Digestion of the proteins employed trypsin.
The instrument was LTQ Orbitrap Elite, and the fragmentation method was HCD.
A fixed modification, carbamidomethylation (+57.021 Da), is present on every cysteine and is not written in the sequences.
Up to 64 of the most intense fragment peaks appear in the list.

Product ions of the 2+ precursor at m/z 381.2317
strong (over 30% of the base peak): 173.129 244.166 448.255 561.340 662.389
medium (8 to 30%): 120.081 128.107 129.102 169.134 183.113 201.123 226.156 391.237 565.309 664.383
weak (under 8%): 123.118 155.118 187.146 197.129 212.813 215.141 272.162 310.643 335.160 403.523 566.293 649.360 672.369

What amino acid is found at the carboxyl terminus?
The residue is lysine (K).

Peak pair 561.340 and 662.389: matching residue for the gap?
That is a gap of 101.049, so it matches threonine (T) (residue mass 101.048).

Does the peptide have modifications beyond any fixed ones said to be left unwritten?
None.

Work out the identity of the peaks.
244.166,y2 +PK
391.237,y3 +F
448.255,y4 +G
561.340,y5 +L
662.389,y6 +T
201.123,b2 +VT
129.102,y1-18
226.156,y2-18
183.113,b2-18
173.129,a2
187.146,int TL-28
197.129,int TL-18
215.141,int TL
272.162,int TLG
120.081,imm. F

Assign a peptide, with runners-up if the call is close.
VTLGFPK (99%)

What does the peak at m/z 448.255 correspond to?
m/z 448.255 corresponds to y4, i.e. the last 4 residues (GFPK), charge 1+.